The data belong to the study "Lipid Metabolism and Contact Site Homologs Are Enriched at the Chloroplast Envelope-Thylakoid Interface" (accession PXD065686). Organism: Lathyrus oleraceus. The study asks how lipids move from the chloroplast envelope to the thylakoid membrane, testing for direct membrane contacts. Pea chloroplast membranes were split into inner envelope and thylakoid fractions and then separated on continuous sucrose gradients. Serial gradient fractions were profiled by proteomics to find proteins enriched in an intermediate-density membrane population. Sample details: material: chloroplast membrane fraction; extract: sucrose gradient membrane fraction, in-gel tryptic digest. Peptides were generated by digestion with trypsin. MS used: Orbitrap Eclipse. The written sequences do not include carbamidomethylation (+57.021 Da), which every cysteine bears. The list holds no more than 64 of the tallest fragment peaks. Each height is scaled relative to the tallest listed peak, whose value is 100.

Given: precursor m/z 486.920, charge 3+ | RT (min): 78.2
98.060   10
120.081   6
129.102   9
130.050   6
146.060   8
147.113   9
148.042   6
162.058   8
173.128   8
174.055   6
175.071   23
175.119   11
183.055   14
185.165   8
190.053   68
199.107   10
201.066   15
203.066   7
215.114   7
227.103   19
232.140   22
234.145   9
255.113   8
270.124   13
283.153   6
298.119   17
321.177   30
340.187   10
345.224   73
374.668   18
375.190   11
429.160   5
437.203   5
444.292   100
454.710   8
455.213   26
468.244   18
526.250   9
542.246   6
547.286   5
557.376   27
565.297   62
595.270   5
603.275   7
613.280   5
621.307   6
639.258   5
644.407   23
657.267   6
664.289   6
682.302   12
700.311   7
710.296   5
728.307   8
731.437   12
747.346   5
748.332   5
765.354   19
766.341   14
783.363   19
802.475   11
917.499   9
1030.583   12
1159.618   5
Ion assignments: a_2+ at 175.071 | y_1+ at 175.119 | b_2+ at 203.066 | y_2-NH3+ at 215.114 | y_2+ at 232.140 | int. PEL at 340.187 | y_3+ at 345.224 | b_4+ at 429.160 | y_4+ at 444.292 | int. PELD at 455.213 | int. PELDA at 526.250 | b_5+ at 542.246 | y_5+ at 557.376 | int. PELDAS at 613.280 | b_6-H2O+ at 639.258 | y_6+ at 644.407 | b_6+ at 657.267 | a_7+ at 700.311 | b_7-H2O+ at 710.296 | b_7+ at 728.307 | y_7+ at 731.437 | y_8+ at 802.475 | y_9+ at 917.499 | y_10+ at 1030.583 | y_11+ at 1159.618
Peptide: DSPELDASSLVIGR
Confidence: high, 99%
Formula: C61H103N17O24 | Share of listed intensity explained: 46% | Backbone bonds with an ion: 12 of 13 | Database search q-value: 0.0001 | Source protein: PPIase cyclophilin-type domain-containing protein (KIW84_041491, A0A9D4XD10) | Position in protein: 248-261 | Measured neutral mass: 1457.738 Da